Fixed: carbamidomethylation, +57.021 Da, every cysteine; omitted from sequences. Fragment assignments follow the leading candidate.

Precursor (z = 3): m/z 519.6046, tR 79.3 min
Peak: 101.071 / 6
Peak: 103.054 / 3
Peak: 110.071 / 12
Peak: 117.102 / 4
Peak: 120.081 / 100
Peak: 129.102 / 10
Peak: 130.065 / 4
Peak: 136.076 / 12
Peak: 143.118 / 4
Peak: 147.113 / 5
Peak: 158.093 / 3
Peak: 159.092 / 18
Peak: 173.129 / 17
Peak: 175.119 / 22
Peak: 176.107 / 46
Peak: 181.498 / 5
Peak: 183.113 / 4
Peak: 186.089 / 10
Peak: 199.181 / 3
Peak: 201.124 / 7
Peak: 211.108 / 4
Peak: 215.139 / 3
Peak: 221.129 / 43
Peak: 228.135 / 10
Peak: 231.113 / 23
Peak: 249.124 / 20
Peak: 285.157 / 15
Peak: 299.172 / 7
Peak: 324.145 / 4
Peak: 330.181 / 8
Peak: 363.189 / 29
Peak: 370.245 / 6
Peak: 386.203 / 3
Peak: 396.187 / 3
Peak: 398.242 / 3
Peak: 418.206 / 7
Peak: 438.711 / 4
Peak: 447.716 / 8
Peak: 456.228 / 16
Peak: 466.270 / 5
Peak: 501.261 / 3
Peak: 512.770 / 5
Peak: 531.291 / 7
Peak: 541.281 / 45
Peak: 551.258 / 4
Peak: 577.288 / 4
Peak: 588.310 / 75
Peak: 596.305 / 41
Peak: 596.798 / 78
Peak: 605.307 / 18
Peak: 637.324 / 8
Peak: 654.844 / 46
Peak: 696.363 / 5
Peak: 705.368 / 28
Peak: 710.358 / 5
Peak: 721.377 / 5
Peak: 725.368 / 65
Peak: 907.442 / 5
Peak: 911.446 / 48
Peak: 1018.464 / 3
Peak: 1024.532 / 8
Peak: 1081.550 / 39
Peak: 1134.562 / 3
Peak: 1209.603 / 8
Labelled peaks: imm F (120.08) | y10-NH3^2 (596.80) | y5 (588.31) | y6 (725.37) | y7 (911.45) | y11^2 (654.84) | y9^2 (541.28) | a2 (221.13) | y10-H2O^2 (596.31) | y9 (1081.55) | y6^2 (363.19) | y12^2 (705.37) | b2-H2O (231.11) | y1 (175.12) | b2 (249.12) | imm W (159.09) | y10^2 (605.31) | internal TV-CO (173.13) | y7^2 (456.23) | internal VQG (285.16) | imm H (110.07) | internal VQ (228.14) | internal QG (186.09) | y8 (1024.53) | b3-H2O (330.18) | y7-NH3^2 (447.72) | y10 (1209.60) | internal QGL (299.17) | y3 (418.21) | y4 (531.29) | internal TV (201.12) | imm Q (101.07) | y8^2 (512.77) | y12-H2O^2 (696.36) | internal TV-H2O (183.11) | internal WH (324.15) | y1-NH3 (158.09) | internal VQGL (398.24) | internal TVQG (386.20)
First choice: FTVQGLWHGLQDR
How sure: 0.99
Other candidates: none
Elemental formula: C71H105N21O19
Calculated mass: 1555.7896 Da
Mass error: +1.5 ppm
Matched intensity: 85%
Bond coverage: 11 of 12
Species: Toxoplasma gondii
Residues the ladder does not order: Q11-D12

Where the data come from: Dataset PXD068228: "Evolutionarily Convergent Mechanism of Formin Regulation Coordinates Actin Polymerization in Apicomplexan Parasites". Biological source: Toxoplasma gondii ME49. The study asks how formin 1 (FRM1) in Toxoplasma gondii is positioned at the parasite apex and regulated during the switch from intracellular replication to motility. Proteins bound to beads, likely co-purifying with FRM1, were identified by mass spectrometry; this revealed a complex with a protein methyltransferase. Recorded for this sample: strain: ME49; extract: in-gel tryptic digest. Digestion was done with trypsin. MS instrument: Orbitrap Eclipse.